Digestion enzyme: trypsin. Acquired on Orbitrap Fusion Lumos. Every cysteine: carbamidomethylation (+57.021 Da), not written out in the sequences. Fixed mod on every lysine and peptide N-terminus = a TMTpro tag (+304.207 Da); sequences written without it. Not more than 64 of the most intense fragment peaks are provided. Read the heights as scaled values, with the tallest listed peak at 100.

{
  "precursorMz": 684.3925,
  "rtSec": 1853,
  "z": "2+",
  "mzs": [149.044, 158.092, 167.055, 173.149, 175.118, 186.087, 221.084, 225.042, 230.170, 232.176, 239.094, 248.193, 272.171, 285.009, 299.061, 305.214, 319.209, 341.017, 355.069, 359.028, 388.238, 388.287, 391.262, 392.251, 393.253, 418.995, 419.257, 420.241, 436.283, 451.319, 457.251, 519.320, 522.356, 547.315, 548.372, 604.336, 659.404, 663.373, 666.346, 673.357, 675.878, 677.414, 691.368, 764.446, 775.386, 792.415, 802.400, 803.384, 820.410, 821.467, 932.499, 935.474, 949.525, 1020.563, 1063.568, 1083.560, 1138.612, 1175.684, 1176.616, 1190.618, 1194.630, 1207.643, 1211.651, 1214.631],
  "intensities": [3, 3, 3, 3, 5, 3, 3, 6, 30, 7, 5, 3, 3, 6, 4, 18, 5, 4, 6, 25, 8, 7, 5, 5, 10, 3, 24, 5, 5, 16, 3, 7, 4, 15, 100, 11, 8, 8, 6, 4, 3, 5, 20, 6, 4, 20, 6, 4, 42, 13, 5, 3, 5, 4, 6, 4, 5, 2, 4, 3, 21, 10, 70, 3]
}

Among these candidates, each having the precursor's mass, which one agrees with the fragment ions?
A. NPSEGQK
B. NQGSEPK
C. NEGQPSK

Answer: B
The matched b and y ions number 3 for A, 11 for B and 3 for C.

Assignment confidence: 0.99
Interpreted peaks: 158.092 [QG-CO internal], 186.087 [QG internal], 305.214 [cleaved tag], 391.262 [a1], 419.257 [b1], 451.319 [y1], 519.320 [a2], 547.315 [b2], 548.372 [y2], 604.336 [b3], 659.404 [y3-H2O], 663.373 [a4], 673.357 [b4-H2O], 675.878 [p-NH3(2+)], 677.414 [y3], 691.368 [b4], 764.446 [y4], 792.415 [a5], 802.400 [b5-H2O], 803.384 [b5-NH3], 820.410 [b5], 821.467 [y5], 932.499 [y6-NH3], 949.525 [y6]